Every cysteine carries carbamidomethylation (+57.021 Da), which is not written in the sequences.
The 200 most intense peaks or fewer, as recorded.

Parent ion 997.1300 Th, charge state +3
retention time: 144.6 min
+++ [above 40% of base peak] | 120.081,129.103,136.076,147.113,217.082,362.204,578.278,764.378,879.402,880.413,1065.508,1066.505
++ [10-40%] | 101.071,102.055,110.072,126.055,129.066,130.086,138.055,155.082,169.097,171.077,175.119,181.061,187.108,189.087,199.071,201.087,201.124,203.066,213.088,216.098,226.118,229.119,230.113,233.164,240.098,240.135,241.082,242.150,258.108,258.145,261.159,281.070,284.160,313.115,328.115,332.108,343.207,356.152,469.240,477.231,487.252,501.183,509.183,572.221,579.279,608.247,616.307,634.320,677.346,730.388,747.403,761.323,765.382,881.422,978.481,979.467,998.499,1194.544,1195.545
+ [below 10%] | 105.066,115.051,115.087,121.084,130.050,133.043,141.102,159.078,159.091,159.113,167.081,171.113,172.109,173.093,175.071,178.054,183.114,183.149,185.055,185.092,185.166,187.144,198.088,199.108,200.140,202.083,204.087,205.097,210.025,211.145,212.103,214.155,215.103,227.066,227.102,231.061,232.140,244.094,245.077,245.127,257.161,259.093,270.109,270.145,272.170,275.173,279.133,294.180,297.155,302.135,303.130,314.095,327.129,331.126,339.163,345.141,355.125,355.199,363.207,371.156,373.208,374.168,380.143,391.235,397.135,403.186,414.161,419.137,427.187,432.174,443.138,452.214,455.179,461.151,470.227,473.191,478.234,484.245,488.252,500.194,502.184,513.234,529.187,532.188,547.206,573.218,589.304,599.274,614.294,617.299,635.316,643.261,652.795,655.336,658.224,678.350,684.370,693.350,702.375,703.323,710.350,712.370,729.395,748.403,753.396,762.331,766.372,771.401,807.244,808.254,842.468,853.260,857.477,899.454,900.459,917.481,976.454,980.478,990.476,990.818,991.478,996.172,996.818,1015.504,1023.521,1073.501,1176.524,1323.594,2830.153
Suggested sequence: LFSGTQISTIAESEDSQESVDSVTDSQK as its M+1 isotope
Assignment confidence: 80%
Close rivals: LFSGTQISTIAESEDSQ(deam)ESVDSVTDSQK (10%)
What each peak is for the first candidate: 101.071 -> imm Q | 102.055 -> imm E | 120.081 -> imm F | 121.084 -> imm F iso1 | 129.103 -> y1-H2O | 130.086 -> y1-NH3 | 147.113 -> y1 | 173.093 -> y3-NH3^2 | 230.113 -> y4-H2O^2 | 233.164 -> a2 | 257.161 -> y2-H2O | 258.145 -> y2-NH3 | 261.159 -> b2 | 275.173 -> y2 | 302.135 -> int SVD | 313.115 -> int DSQ-H2O | 327.129 -> int SQE-H2O | 331.126 -> int DSQ | 332.108 -> int SED | 345.141 -> int SQE | 362.204 -> y3 | 363.207 -> y3 iso1 | 373.208 -> int STIA | 374.168 -> int SGTQ | 432.174 -> int SQES | 461.151 -> int ESED | 477.231 -> y4 | 478.234 -> y4 iso1 | 578.278 -> y5 | 579.279 -> y5 iso1 | 616.307 -> b6-H2O | 617.299 -> b6-NH3 | 634.320 -> b6 | 677.346 -> y6 | 678.350 -> y6 iso1 | 729.395 -> b7-H2O | 747.403 -> b7 | 748.403 -> b7 iso1 | 764.378 -> y7 | 765.382 -> y7 iso1 | 879.402 -> y8 | 880.413 -> y8 iso1 | 881.422 -> y8 iso2 | 917.481 -> b9-H2O | 978.481 -> y9 | 1065.508 -> y10 | 1066.505 -> y10 iso1 | 1194.544 -> y11 | 1195.545 -> y11 iso1

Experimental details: The sample was taken from Homo sapiens. Sample conditions: material: peripheral blood mononuclear cells; treatment: inflammatory stimulation plus dexamethasone; extract: nuclear proteins; method: Q Exactive LC-MS/MS. The experiment used HCD for fragmentation.